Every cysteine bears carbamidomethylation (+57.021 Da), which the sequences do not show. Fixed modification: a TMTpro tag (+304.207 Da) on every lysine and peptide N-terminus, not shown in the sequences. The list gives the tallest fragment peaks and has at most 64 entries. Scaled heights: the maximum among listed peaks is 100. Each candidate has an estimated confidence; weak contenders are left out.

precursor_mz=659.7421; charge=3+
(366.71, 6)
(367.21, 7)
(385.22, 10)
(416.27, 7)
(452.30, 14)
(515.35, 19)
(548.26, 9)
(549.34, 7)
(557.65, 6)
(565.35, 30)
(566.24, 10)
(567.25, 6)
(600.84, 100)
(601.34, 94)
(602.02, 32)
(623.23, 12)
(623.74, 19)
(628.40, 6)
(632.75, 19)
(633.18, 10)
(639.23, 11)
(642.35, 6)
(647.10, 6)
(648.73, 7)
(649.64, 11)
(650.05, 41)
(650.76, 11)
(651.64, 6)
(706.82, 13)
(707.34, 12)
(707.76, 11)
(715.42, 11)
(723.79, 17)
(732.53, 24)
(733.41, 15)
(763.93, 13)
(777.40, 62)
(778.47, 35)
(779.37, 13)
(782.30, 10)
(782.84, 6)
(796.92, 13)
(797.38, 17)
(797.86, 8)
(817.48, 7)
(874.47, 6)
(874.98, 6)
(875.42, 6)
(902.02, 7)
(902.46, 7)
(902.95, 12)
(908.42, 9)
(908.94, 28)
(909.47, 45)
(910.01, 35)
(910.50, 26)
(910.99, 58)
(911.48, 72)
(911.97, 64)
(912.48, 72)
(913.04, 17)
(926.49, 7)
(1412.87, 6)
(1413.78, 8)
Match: FLPDAQALKPIR
Certainty: firm, 99%
Mods: only the fixed ones; Monoisotopic mass: 1976.2068 Da; Precursor error: -1.2 ppm; Matched intensity: 26%; Taxon: Homo sapiens; Observed mass: 1976.204 Da; Order taken from the database: P3-D4, A5-L8, P10-I11
Fragment annotation: {"385.22": "y3", "817.48": "y4", "600.84": "y8²⁺", "1412.87": "y10", "706.82": "y10²⁺", "763.93": "y11²⁺", "452.30": "b1", "777.40": "b4", "797.38": "b9²⁺", "902.02": "b11²⁺", "367.21": "y3-H2O", "515.35": "b7-H2O²⁺", "565.35": "b2 or y7²⁺", "778.47": "b4 iso1"}

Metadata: Species sampled: Homo sapiens. Experimental condition: strain: Ramos; material: cells; extract: streptavidin enrichment of probe-labelled proteins (protein-directed ABPP); method: TMT multiplex, MS3, Orbitrap; multiplexed conditions: DMSO or competitors FWG-1A, FWG-1B, FWG-2A, FWG-2B (50 µM, 3 h) followed by alkyne probes FWG-3A, FWG-3B, FWG-4A, FWG-4B (10 µM, 1 h); fraction: 10. The sample was digested using trypsin. Peptide fragmentation: CID. The fragment scans are low resolution (about ±0.5 m/z).